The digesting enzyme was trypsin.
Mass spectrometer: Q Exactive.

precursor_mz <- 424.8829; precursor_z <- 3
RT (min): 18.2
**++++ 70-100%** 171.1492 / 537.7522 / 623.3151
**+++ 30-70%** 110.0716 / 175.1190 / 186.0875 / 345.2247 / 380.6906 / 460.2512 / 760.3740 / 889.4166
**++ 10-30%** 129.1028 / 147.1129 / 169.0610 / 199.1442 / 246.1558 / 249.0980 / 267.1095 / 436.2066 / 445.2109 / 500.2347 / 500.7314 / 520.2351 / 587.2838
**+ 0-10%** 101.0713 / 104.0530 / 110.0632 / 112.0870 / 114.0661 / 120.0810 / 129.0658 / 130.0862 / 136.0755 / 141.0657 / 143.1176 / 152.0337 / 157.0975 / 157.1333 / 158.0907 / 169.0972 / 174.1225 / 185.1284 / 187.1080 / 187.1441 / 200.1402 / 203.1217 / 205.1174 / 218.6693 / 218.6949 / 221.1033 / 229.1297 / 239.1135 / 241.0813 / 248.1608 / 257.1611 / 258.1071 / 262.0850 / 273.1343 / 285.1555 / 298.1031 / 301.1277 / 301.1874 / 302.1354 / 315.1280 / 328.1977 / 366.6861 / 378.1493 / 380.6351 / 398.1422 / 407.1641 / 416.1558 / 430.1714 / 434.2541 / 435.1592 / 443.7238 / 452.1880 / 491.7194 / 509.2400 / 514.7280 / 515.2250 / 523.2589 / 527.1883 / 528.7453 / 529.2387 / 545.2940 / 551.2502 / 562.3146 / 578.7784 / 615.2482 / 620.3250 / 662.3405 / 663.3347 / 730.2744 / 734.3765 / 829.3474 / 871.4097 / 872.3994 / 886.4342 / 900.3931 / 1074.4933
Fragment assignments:
y1 +R 175.12
y2 +A 246.16
y3 +V 345.22
y4 +D 460.25
y5 +Y 623.32
y6 +H 760.37
y6(2+) 380.69
y7 +E 889.42
y7(2+) 445.21
y8(2+) +Q 509.24
y9 +G 1074.49
y9(2+) 537.75
y10(2+) +V 587.28
b2 +VV 199.14
y1-NH3 158.09
y2-NH3 229.13
y3-NH3 328.20
y7-H2O 871.41
y7-H2O(2+) 436.21
y8-H2O(2+) 500.23
y8-NH3(2+) 500.73
y9-H2O(2+) 528.75
y9-NH3(2+) 529.24
y10-NH3(2+) 578.78
a2 171.15
internal VG-CO 129.10
internal VG 157.10
internal GQ 186.09
internal EH-CO 239.11
internal EH-H2O 249.10
internal QE 258.11
internal EH 267.11
internal HY-CO 273.13
internal VGQ 285.16
internal HY 301.13
internal GQE 315.13
internal HYD 416.16
internal EHY 430.17
internal GQEH 452.19
internal HYDV 515.23
Q immonium 101.07
H immonium 110.07
R-NH3 immonium 112.09
Y immonium 136.08
Best hit: VVGQEHYDVAR
Posterior probability: 0.99
Modifications: none | Precursor error: +0.8 ppm | Bond coverage: 10 of 10 | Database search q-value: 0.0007 | Observed mass: 1271.627 Da